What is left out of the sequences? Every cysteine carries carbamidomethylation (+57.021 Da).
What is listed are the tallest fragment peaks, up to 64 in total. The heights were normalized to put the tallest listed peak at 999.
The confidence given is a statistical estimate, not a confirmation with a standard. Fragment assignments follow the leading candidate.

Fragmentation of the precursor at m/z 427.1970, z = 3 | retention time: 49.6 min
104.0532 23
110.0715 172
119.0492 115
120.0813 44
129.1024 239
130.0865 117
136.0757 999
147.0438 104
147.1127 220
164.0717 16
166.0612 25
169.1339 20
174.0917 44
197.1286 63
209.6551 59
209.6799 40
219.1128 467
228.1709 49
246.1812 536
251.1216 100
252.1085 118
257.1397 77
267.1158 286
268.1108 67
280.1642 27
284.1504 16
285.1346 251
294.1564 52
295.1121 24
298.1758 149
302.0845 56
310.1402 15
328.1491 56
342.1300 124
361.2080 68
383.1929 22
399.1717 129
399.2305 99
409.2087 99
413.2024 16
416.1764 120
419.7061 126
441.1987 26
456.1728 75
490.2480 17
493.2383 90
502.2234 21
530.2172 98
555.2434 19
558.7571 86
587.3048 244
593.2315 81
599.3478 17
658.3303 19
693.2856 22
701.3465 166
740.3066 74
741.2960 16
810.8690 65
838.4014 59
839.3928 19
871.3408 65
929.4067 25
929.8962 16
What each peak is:
147.1127	y(1) +K
246.1812	y(2) +V
361.2080	y(3) +D
490.2480	y(4) +E
587.3048	y(5) +P
294.1564	y(5)++
701.3465	y(6) +N
838.4014	y(7) +H
419.7061	y(7)++
493.2383	y(8)++ +F
558.7571	y(9)++ +M
295.1121	b(2) +YM
693.2856	b(5) +FHN
129.1024	y(1)-H2O
130.0865	y(1)-NH3
228.1709	y(2)-H2O
267.1158	a(2)
252.1085	int(HN)
257.1397	int(FH-CO)
285.1346	int(FH)
342.1300	int(PED)
416.1764	int(MFH)
441.1987	int(PEDV)
456.1728	int(NPED)
530.2172	int(MFHN)
104.0532	immonium M
110.0715	immonium H
120.0813	immonium F
136.0757	immonium Y
Likeliest peptide: YMFHNPEDVK
Confidence: very strong, 99%
Modified residues: none; Molecular formula: C58H82N14O17S; Cleavages seen: 9 of 9; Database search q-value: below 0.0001; Stretches of unproven order: none

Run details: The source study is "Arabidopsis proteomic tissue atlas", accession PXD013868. Organism: Arabidopsis thaliana. Conditions of this sample: strain: Columbia-0; genotype: wild type. Digestion: trypsin. Which instrument and fragmentation? Q Exactive HF and HCD.